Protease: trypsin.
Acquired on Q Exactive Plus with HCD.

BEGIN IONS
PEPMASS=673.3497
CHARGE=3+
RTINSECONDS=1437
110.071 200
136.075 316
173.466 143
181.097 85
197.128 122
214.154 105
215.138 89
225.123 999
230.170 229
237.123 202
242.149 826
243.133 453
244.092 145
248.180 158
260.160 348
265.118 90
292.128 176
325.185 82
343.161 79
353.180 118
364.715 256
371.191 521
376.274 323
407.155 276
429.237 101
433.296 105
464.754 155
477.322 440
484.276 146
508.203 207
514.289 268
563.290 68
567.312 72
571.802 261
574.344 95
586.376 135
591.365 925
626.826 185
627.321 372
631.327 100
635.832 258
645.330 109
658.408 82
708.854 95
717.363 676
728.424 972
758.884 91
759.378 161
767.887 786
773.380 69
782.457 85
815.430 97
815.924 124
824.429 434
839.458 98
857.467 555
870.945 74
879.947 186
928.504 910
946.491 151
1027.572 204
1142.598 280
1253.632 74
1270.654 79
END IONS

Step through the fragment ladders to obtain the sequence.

The neutral mass calculated from the precursor m/z 673.3497 and charge 3+ is 2017.027 Da.

From a start of water plus a proton (19.018), the y ions read from the C-terminal end:
y1 376.274: +357.256 = K(+229.16)
y2 477.322: +101.048 = T
y3 591.365: +114.043 = N
y4 728.424: +137.059 = H
y5 857.467: +129.043 = E
y6 928.504: +71.037 = A
y7 1027.572: +99.068 = V
y8 1142.598: +115.026 = D
y9 1270.654: +128.056 = Q
Going from the last y ion to the whole peptide (MH+): 747.38 = residues left unassigned

With a proton (1.007) as the starting point, the b ladder from the N-terminus reads:
b2 243.133: +242.126 = a gap consistent with E + L/I
b3 371.191: +128.058 = Q
b4 484.276: +113.085 = L/I

b 484.276 plus y 1270.654 differs from the neutral mass plus two protons by 264.11 = a gap consistent with T + Y

These singly charged ions give only part of the sequence: <gap 242.126>QL<gap 264.11>QDVAEHNTK(tmt). Mass does not tell L from I, so L stands for either.

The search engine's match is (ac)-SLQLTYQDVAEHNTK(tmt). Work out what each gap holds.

(ac)-SL accounts for the 242.126 gap (calc. 242.127).
TY accounts for the 264.11 gap (calc. 264.111).
Whole peptide: calculated 2017.032 Da, measured 2017.027.

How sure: high, 99%
Peak annotations: 376.27 -> y_1 | 477.32 -> y_2 | 591.37 -> y_3 | 728.42 -> y_4 | 364.72 -> y_4 2+ | 857.47 -> y_5 | 429.24 -> y_5 2+ | 928.50 -> y_6 | 464.75 -> y_6 2+ | 1027.57 -> y_7 | 514.29 -> y_7 2+ | 1142.60 -> y_8 | 571.80 -> y_8 2+ | 1270.65 -> y_9 | 635.83 -> y_9 2+ | 717.36 -> y_10 2+ | 767.89 -> y_11 2+ | 824.43 -> y_12 2+ | 243.13 -> b_2 | 371.19 -> b_3 | 484.28 -> b_4 | 574.34 -> y_3-NH3 | 839.46 -> y_5-H2O | 563.29 -> y_8-NH3 2+ | 1253.63 -> y_9-NH3 | 626.83 -> y_9-H2O 2+ | 627.32 -> y_9-NH3 2+ | 708.85 -> y_10-NH3 2+ | 758.88 -> y_11-H2O 2+ | 759.38 -> y_11-NH3 2+ | 815.43 -> y_12-H2O 2+ | 879.95 -> y_13-NH3 2+ | 225.12 -> b_2-H2O | 353.18 -> b_3-H2O | 567.31 -> b_5-H2O | 215.14 -> a_2 | 214.15 -> int(LQ-CO) | 237.12 -> int(TY-CO) | 242.15 -> int(LQ) | 244.09 -> int(QD) | 265.12 -> int(TY) | 292.13 -> int(YQ) | 343.16 -> int(QDV) | 407.16 -> int(YQD) | 508.20 -> int(TYQD) | 110.07 -> imm. H | 136.08 -> imm. Y | 230.17 -> intact tag | 815.92 -> y_12-H2O 2+ isotope